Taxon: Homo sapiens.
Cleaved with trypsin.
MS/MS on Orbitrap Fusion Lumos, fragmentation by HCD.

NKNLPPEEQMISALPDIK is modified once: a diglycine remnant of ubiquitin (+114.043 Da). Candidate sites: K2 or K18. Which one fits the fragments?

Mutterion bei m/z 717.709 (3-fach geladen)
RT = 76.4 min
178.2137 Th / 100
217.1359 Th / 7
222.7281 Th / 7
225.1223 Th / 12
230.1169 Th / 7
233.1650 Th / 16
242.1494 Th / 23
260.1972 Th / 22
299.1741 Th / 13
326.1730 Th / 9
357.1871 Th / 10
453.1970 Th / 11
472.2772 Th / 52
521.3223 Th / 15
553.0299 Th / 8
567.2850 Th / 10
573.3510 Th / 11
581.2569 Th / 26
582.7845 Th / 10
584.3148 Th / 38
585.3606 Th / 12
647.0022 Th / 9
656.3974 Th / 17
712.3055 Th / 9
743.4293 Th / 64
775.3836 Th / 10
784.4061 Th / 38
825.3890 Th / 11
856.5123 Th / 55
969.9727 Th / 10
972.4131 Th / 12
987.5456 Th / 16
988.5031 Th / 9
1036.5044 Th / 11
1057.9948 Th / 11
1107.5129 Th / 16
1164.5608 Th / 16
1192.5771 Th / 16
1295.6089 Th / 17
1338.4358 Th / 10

Placement on K2 fits y4 at 472.2772, y7 at 743.4293 and y8 at 856.5123; placement on K18 does not. The position is K2, as in NK(+114.04)NLPPEEQMISALPDIK.

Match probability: 0.99
Annotated peaks:
y2	260.1972
int LPD	326.1730
b2	357.1871
int PPEE	453.1970
y4	472.2772
b4-NH3	567.2850
int PPEEQ	581.2569
b9 2+	582.7845
b4	584.3148
y5	585.3606
y6	656.3974
y7	743.4293
y14 2+	784.4061
y8	856.5123
y9	987.5456
b8	1036.5044
b9	1164.5608
b10	1295.6089